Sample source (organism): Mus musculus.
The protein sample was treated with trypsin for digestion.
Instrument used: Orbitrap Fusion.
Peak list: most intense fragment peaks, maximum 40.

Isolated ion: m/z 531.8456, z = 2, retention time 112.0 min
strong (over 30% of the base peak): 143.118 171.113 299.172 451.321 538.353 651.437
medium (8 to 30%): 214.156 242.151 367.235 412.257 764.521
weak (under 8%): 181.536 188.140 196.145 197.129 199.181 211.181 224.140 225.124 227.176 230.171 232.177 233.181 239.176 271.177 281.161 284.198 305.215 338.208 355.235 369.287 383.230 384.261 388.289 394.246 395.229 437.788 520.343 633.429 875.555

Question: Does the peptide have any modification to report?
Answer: Yes, record a TMTpro tag on K7.

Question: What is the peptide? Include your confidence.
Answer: GLQLLSK[TMTpro], very high

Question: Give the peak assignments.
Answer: y2 (538.353); b3 (299.172); y3 (651.437); a2 (143.118); b2 (171.113); y1 (451.321); int(LQ-CO) (214.156); int(LQ) (242.151); y4 (764.521); b4 (412.257); cleaved tag (305.215); int(LQL) (355.235); int(LL-CO) (199.181); y2-H2O (520.343); a3 (271.177); a4 (384.261); int(LL) (227.176); b4-NH3 (395.229); y3-H2O (633.429); y5-H2O++ (437.788); y5-NH3 (875.555); b4-H2O (394.246); b3-H2O (281.161)

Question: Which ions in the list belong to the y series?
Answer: y1, y2, y3 and y4.

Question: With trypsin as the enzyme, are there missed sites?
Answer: Missed cleavages: none.

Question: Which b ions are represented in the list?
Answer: b2, b3 and b4.